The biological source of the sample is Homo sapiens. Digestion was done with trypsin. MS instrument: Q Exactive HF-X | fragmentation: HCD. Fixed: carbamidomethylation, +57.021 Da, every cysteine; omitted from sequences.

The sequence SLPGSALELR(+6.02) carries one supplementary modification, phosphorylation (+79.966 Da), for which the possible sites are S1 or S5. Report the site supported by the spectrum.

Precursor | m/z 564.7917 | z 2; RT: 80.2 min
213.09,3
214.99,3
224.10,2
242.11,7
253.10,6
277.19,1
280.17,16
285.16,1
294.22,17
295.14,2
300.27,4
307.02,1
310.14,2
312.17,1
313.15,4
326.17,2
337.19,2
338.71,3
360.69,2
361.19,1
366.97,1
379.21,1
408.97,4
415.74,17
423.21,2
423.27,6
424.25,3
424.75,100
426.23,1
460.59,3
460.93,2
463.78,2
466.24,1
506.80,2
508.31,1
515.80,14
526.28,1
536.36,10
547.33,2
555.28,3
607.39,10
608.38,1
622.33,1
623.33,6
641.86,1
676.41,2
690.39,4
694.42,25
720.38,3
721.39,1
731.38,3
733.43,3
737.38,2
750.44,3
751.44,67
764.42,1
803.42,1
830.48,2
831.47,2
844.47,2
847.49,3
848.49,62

The site that agrees with y8(2+) at 424.75, y7 at 751.44 and y8 at 848.49 is S1 and not S5. The site is S1, that is, S(+79.97)LPGSALELR(+6.02).

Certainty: 99%
Fragment annotation:
224.10: internal PGS-H2O
242.11: internal PGS
253.10: a2
277.19: y2-NH3
280.17: b3-H3PO4
294.22: y2
313.15: internal PGSA
337.19: b4-H3PO4
338.71: y6-H2O(2+)
415.74: y8-H2O(2+)
424.75: y8(2+)
515.80: p-H3PO4(2+)
555.28: internal PGSALE
607.39: y5
676.41: y6-H2O
694.42: y6
733.43: y7-H2O
737.38: b8-H3PO4
751.44: y7
830.48: y8-H2O
831.47: y8-NH3
848.49: y8